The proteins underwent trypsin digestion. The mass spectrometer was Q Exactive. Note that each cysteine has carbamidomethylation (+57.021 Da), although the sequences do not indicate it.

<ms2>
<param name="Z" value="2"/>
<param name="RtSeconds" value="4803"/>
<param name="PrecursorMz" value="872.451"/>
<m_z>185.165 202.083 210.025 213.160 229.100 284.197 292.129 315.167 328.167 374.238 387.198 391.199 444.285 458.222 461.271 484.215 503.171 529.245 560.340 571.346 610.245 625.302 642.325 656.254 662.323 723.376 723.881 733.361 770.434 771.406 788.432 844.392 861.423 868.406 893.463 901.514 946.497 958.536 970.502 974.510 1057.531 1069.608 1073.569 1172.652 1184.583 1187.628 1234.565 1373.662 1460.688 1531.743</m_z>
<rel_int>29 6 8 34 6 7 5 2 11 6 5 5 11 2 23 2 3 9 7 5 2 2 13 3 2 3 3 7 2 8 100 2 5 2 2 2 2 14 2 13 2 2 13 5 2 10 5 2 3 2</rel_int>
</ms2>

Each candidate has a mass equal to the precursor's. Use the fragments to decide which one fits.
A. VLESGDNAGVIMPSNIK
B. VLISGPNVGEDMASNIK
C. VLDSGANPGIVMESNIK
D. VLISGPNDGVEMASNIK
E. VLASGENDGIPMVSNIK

E

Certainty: 0.99
Identified fragments: a(2) = 185.17 | internal SN = 202.08 | b(2) = 213.16 | internal PM = 229.10 | b(3) = 284.20 | internal SNI = 315.17 | internal PMV = 328.17 | y(3) = 374.24 | y(4) = 461.27 | internal PMVSN = 529.25 | y(5) = 560.34 | internal PMVSNI = 642.33 | y(7)-H2O = 770.43 | y(7)-NH3 = 771.41 | y(7) = 788.43 | y(8) = 901.51 | y(9) = 958.54 | y(10) = 1073.57 | y(13) = 1373.66 | y(14) = 1460.69 | y(15) = 1531.74